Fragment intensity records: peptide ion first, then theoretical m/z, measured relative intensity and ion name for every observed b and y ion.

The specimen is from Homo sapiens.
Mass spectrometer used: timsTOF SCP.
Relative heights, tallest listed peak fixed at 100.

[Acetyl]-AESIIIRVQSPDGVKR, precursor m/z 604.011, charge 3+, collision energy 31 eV
- 303.214/38.4 = y2
- 330.130/31.4 = b3
- 336.195/100.0 = y6++
- 379.711/65.4 = y7++
- 443.214/80.5 = b4
- 459.304/44.7 = y4
- 493.275/66.0 = y9++
- 556.298/58.5 = b5
- 574.331/86.2 = y5
- 627.867/57.2 = y11++
- 671.383/91.8 = y6
- 684.410/89.9 = y12++
- 740.952/57.9 = y13++
- 758.416/28.3 = y7
- 784.468/55.3 = y14++
- 848.989/86.2 = y15++

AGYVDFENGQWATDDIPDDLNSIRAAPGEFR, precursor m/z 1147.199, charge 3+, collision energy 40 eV
- 391.198/100.0 = b4
- 605.304/50.4 = y5
- 829.418/67.2 = y15++
- 943.474/72.6 = y17++
- 1087.030/87.6 = y20++
- 1180.069/63.7 = y21++
- 1559.705/74.3 = b29++

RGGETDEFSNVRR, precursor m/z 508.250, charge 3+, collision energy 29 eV
- 389.720/55.5 = y6++
- 400.194/33.0 = b4
- 446.693/55.0 = b8++
- 454.241/59.7 = y7++
- 490.209/4.7 = b9++
- 501.242/34.0 = b5
- 544.331/41.4 = y4
- 562.278/47.6 = y9++
- 616.269/33.5 = b6
- 631.363/37.7 = y5
- 655.310/28.8 = y11++
- 674.816/69.6 = b12++
- 683.821/100.0 = y12++
- 745.311/38.7 = b7
- 778.432/18.8 = y6
- 1093.454/29.3 = b10

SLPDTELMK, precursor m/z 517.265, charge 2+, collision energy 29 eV
- 278.153/86.5 = y2
- 391.237/55.4 = y3
- 520.280/62.8 = y4
- 621.328/78.4 = y5
- 736.355/65.5 = y6
- 833.407/100.0 = y7

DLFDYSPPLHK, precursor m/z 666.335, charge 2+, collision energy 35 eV
- 284.172/40.2 = y2
- 376.187/40.2 = b3
- 397.256/21.7 = y3
- 491.214/33.3 = b4
- 494.309/100.0 = y4
- 591.361/87.2 = y5
- 654.277/20.1 = b5
- 678.393/79.9 = y6
- 741.309/34.9 = b6
- 841.457/54.2 = y7
- 956.484/52.6 = y8
- 1103.552/43.8 = y9

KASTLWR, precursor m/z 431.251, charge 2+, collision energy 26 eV
- 287.171/59.4 = b3
- 361.198/28.9 = y2
- 474.282/28.4 = y3
- 501.303/36.5 = b5
- 575.330/41.6 = y4
- 662.362/100.0 = y5
- 687.382/37.1 = b6
- 733.399/54.3 = y6

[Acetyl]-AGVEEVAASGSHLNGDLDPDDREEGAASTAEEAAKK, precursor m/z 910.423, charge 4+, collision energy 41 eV
- 399.187/43.2 = b4
- 467.746/93.9 = y9++
- 528.230/67.4 = b5
- 627.298/40.9 = b6
- 698.336/35.6 = b7
- 769.373/100.0 = b8
- 831.900/67.4 = y16++
- 937.940/54.5 = y18++
- 1124.509/72.7 = b22++

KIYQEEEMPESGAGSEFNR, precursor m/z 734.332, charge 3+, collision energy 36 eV
- 526.242/81.1 = b8++
- 565.273/39.4 = y4
- 575.760/100.0 = y11++
- 709.326/77.9 = y6
- 780.363/40.2 = y7
- 837.385/80.3 = y8
- 924.417/25.2 = y9
- 1051.476/41.7 = b8

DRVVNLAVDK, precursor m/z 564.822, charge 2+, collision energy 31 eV
- 262.140/63.6 = y2
- 361.208/95.1 = y3
- 432.245/61.5 = y4
- 470.272/45.5 = b4
- 584.315/100.0 = b5
- 659.372/63.6 = y6
- 697.399/66.5 = b6
- 758.441/79.7 = y7
- 768.436/48.2 = b7
- 857.509/27.3 = y8
- 867.505/79.7 = b8
- 982.532/26.6 = b9

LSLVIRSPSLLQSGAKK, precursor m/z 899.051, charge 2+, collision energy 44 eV
- 403.266/72.1 = y4
- 413.276/100.0 = b4
- 490.298/78.4 = y5
- 682.461/85.6 = b6
- 769.493/48.7 = b7
- 953.578/33.3 = b9
- 1028.610/69.4 = y10

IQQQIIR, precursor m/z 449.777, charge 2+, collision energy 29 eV
- 242.150/34.9 = b2
- 288.203/49.1 = y2
- 370.208/37.0 = b3
- 401.287/72.7 = y3
- 529.346/43.6 = y4
- 611.351/17.7 = b5
- 657.404/100.0 = y5
- 785.463/43.9 = y6

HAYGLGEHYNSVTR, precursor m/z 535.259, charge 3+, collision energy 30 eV
- 276.167/30.7 = y2
- 433.201/57.7 = b8++
- 438.720/61.4 = y7++
- 462.267/41.8 = y4
- 514.733/74.1 = b9++
- 531.752/49.2 = y9++
- 542.272/47.6 = b5
- 571.754/66.7 = b10++
- 576.310/52.9 = y5
- 599.294/30.7 = b6
- 615.270/61.4 = b11++
- 616.805/62.5 = y11++
- 698.336/53.4 = y12++
- 728.336/11.6 = b7
- 733.855/52.4 = y13++
- 739.373/100.0 = y6
- 876.432/42.3 = y7

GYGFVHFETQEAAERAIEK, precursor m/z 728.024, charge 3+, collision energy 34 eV
- 276.155/46.5 = y2
- 425.182/48.6 = b4
- 508.772/77.1 = y9++
- 524.250/58.3 = b5
- 572.801/100.0 = y10++
- 616.378/82.6 = y5
- 661.309/33.3 = b6
- 745.420/30.6 = y6
- 761.381/77.1 = y13++
- 808.378/61.8 = b7
- 816.457/29.9 = y7
- 829.910/82.6 = y14++
- 887.495/35.4 = y8
- 937.420/38.9 = b8
- 953.958/62.5 = b17++
- 981.489/50.7 = y17++
- 1018.479/31.2 = b18++
- 1038.468/37.5 = b9

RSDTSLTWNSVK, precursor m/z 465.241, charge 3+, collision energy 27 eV
- 333.213/67.4 = y3
- 359.167/77.1 = b3
- 381.193/68.1 = b7++
- 447.256/74.3 = y4
- 460.215/100.0 = b4
- 547.247/80.6 = b5
- 619.307/13.9 = y11++
- 633.336/88.9 = y5
- 660.331/33.3 = b6
- 734.383/97.9 = y6
- 761.379/66.7 = b7
- 847.467/30.6 = y7